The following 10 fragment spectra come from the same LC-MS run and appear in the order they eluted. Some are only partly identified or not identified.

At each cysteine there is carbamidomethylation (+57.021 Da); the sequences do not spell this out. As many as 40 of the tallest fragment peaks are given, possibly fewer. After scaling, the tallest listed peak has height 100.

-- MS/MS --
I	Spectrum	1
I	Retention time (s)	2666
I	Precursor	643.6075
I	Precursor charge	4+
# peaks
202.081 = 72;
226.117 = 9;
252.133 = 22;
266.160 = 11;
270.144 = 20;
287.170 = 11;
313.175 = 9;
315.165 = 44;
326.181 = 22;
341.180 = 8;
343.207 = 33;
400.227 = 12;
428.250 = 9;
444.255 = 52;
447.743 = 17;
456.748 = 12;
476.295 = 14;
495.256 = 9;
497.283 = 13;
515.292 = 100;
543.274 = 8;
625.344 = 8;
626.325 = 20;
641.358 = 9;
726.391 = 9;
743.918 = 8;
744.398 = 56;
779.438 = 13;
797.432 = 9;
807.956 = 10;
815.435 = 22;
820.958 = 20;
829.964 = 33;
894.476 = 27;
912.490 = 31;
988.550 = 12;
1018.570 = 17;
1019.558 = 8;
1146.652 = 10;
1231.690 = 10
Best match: SNILDKPIHKPTAAATPATQATPAR at M+1
Match confidence: almost certain
Peak labels:
202.081,b2
252.133,internal-PTA-H2O
266.160,internal-HK
270.144,internal-PTA
287.170,a3
313.175,y6-H2O++
315.165,b3
326.181,y3-NH3
341.180,internal-DKP
343.207,y3
428.250,b4
444.255,y4
447.743,y9-H2O++
456.748,y9++
476.295,internal-KPIH
497.283,y5-H2O
515.292,y5
543.274,b5
625.344,y6-H2O
626.325,y6-NH3
726.391,y7-H2O
743.918,b14++
744.398,y7
779.438,b15++
815.435,y8
820.958,b16-H2O++
829.964,b16++
894.476,y9-H2O
912.490,y9
1018.570,b9
1019.558,b20-H2O++
1146.652,b10

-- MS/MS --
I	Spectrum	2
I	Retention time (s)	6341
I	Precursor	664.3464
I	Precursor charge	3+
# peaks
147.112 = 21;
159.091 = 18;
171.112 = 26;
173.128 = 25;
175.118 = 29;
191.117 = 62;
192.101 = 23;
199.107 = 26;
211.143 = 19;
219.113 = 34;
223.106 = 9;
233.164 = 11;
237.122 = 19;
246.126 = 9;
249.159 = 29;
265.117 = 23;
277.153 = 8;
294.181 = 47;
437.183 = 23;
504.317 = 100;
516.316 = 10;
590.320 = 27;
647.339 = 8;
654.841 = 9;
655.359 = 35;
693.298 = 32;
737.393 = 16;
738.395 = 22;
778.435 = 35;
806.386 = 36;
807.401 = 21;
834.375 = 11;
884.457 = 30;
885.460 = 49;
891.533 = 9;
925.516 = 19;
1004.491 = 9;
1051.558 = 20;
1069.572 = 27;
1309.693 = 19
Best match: AFYTPTPTWGNHIPIFK at M+1
Match confidence: highly likely
Peak labels:
147.112,y1
159.091,W immonium
191.117,a2
219.113,b2
277.153,y2-NH3
294.181,y2
504.317,y4
655.359,y11++
925.516,y8
1309.693,y11

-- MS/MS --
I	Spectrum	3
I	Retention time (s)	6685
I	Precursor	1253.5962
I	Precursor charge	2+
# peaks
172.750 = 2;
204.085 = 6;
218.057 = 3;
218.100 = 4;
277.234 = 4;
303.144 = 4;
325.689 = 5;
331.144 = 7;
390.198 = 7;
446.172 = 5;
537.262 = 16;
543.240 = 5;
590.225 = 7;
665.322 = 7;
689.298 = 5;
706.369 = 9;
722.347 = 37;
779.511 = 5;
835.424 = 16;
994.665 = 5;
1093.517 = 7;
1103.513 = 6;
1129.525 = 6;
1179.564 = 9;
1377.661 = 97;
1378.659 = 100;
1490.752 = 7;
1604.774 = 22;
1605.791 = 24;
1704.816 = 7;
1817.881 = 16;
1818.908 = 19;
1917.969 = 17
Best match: DMILMHHNIGVEWPDGTTQRR
Match confidence: less likely
Alternative assignments: DFPIM[+15.9949]HQLLEHLDECTSYIK at M+1 [less likely]
Peak labels for the first candidate: none made

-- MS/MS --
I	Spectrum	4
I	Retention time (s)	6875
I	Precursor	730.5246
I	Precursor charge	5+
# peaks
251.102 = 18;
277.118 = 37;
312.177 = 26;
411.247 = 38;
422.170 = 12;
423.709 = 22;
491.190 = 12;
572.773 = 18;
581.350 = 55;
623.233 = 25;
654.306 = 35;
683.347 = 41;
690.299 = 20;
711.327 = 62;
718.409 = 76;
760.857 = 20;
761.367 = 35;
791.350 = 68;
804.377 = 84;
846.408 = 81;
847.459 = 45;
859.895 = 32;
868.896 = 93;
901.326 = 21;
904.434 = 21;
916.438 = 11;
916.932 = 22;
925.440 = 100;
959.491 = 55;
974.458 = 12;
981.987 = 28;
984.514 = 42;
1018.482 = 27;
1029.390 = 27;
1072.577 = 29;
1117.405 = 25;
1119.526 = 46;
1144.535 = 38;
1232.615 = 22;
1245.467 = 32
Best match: EFYSEADASHCMQQILESVNYCHEHGIVHR at M+2
Match confidence: highly likely
Peak labels:
251.102,internal-YS
277.118,b2
312.177,y2
411.247,y3
422.170,b3-H2O
572.773,y9++
581.350,y5
654.306,y10++
711.327,y11++
718.409,y6
760.857,y12++
804.377,y13++
847.459,y7
859.895,y14-H2O++
868.896,y14++
916.438,y15-H2O++
916.932,y15-NH3++
925.440,y15++
981.987,y16++
984.514,y8
1144.535,y9

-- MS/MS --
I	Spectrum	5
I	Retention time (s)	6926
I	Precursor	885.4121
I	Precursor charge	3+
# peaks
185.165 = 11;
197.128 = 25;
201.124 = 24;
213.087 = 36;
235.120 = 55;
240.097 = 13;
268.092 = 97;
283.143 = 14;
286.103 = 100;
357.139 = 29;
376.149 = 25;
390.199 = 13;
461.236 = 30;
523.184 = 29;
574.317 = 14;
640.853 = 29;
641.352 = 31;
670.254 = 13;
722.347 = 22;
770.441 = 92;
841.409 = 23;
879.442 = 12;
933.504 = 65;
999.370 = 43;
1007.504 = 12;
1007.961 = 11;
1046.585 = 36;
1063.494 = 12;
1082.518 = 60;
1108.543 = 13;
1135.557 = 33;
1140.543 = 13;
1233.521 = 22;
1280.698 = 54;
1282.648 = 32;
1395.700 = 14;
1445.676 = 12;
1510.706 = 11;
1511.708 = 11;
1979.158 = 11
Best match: DSTAPDYM[+15.9949]FVDDPHLYPVIANEK at M+1
Match confidence: highly likely
Peak labels:
197.128,internal-PV
213.087,internal-PD
235.120,internal-PH
286.103,b3-H2O
357.139,b4-H2O
376.149,internal-PDY
390.199,y3
461.236,y4
523.184,internal-PDYM[+15.9949]
574.317,y5
640.853,y11++
641.352,y11++ isotope
670.254,internal-PDYM[+15.9949]F
770.441,y7
933.504,y8
1046.585,y9
1280.698,y11

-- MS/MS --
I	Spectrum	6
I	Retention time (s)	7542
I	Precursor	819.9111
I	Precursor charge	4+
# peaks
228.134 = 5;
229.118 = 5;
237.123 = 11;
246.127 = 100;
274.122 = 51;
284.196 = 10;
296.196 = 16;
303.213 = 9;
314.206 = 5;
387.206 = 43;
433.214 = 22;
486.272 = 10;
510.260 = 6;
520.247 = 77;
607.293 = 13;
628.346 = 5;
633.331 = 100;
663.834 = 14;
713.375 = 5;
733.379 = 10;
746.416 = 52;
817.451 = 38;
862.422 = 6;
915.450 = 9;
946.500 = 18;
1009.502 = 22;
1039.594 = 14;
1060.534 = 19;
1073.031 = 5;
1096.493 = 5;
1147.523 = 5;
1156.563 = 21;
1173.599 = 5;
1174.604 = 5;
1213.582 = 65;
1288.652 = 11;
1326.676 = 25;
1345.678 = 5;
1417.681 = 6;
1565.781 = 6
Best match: CILVAASSQEEKDKWIEDLNEAIISSGNR at M+1
Match confidence: almost certain
Peak labels:
228.134,internal-LN
229.118,internal-DL
246.127,a2
274.122,b2
284.196,internal-LVA
296.196,internal-IIS-H2O
314.206,internal-IIS
387.206,b3
433.214,y4
486.272,b4
520.247,y5
628.346,b6
633.331,y6
746.416,y7
817.451,y8
946.500,y9
1060.534,y10
1156.563,b20-H2O++
1288.652,y12
1417.681,y13

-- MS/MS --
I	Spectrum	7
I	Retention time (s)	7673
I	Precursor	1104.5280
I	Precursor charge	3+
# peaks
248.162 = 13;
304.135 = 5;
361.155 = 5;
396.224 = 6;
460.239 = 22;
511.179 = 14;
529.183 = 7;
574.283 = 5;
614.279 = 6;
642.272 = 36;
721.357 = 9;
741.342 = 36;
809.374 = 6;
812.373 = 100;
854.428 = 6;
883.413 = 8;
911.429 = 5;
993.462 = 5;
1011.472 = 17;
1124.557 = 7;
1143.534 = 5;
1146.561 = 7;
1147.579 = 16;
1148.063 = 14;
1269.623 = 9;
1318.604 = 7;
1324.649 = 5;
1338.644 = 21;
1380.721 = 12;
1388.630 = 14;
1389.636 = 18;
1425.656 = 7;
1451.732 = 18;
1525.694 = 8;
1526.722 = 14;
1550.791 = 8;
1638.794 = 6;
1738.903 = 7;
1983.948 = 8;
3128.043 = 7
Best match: GVGM[+15.9949]VADQENPLVMNVLHASSTAYSFNPDTK at M+3
Match confidence: highly likely
Peak labels:
248.162,y2
304.135,internal-VGM[+15.9949]
361.155,b4
396.224,b5-CH4SO
460.239,y4
574.283,y5
721.357,y6
1143.534,y10
1146.561,y21++
1388.630,y13
1389.636,y25++
1525.694,y14
1638.794,y15

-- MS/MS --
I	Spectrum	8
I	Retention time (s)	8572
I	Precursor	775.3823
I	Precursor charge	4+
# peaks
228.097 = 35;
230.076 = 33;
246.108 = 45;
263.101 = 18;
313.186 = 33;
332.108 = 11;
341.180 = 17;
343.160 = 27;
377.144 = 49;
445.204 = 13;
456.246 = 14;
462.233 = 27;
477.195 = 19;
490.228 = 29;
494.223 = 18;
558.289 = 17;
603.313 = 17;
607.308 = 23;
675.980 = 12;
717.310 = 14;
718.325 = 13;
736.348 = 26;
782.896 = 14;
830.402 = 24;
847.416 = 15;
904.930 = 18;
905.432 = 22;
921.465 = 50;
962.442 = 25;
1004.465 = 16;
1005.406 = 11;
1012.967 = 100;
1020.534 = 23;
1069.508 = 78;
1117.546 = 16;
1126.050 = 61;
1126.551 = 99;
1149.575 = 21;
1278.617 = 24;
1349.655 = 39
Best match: SGTIFDNILITDDESKAEEVGKELW[+31.9898]EK
Match confidence: highly likely
Peak labels:
228.097,b3-H2O
230.076,internal-DN
246.108,b3
263.101,internal-FD
332.108,internal-TDD
341.180,b4-H2O
343.160,internal-DNI
377.144,internal-FDN
456.246,internal-DNIL
477.195,y3-NH3
490.228,internal-IFDN
494.223,y3
607.308,y4
736.348,y5
782.896,y13++
830.402,b8-H2O
847.416,y14++
904.930,y15++
905.432,y15++ isotope
921.465,y7
962.442,y16++
1012.967,y17++
1020.534,y8
1069.508,y18++
1117.546,y19-NH3++
1126.050,y19++
1126.551,y19++ isotope
1149.575,y9
1278.617,y10
1349.655,y11

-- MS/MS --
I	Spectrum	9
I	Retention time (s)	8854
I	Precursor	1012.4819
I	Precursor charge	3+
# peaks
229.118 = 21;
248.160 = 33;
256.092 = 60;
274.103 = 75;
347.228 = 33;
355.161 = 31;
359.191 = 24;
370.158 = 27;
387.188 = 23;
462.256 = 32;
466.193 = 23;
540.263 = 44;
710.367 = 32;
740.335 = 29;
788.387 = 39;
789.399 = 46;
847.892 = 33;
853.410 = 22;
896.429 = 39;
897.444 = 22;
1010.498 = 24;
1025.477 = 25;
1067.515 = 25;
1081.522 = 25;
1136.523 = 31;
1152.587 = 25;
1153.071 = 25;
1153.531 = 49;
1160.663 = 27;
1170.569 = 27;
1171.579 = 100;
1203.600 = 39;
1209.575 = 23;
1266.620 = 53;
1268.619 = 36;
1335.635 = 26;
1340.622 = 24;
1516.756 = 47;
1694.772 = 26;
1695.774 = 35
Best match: ASDLN[+0.9840]ETGIDLELM[+15.9949]HLIQEGETFDVTK
Match confidence: more likely than not
Alternative assignments: ASDLNETGIDLELM[+15.9949]HLIQEGETFDVTK at M+1 [less likely]
Peak labels for the first candidate:
229.118,internal-DL
248.160,y2
256.092,b3-H2O
274.103,b3
347.228,y3
359.191,a4
387.188,b4
462.256,y4
710.367,y6
896.429,y8
1025.477,y9
1067.515,y18++
1136.523,y10-NH3
1152.587,y20++
1153.531,y10
1266.620,y11
1516.756,y13

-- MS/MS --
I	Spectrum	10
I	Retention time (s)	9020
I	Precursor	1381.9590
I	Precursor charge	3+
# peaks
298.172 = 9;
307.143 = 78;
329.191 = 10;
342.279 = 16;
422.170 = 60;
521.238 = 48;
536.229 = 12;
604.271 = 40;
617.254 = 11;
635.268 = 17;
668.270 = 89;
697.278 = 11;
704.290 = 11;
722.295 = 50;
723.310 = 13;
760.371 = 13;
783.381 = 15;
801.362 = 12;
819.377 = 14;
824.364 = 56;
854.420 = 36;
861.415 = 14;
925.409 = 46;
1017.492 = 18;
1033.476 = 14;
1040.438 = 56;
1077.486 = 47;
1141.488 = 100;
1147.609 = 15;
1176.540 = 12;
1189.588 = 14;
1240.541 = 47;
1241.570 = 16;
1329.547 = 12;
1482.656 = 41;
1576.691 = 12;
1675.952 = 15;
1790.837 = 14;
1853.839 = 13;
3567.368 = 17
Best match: ADPTSYSPLTDNLEAYLQFYENQNQVTDTGVM[+15.9949]VDCK at M+1
Match confidence: more likely than not
Alternative assignments: ADPTSYSPLTDN[+0.9840]LEAYLQFYENQNQVTDTGVM[+15.9949]VDCK [less likely]
Peak labels for the first candidate:
307.143,y2
422.170,y3
521.238,y4
604.271,y5-CH4SO
617.254,b6-H2O
635.268,b6
668.270,y5
704.290,b7-H2O
722.295,b7
824.364,y7
861.415,y8-CH4SO
925.409,y8
1033.476,b10
1040.438,y9
1077.486,y10-CH4SO
1141.488,y10
1240.541,y11
1482.656,y13

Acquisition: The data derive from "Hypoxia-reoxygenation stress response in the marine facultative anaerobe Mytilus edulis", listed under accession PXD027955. Organism: Mytilus edulis. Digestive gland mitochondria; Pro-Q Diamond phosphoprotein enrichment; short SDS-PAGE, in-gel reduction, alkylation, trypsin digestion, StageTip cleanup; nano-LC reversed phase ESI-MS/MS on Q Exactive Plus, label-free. The protease used was trypsin.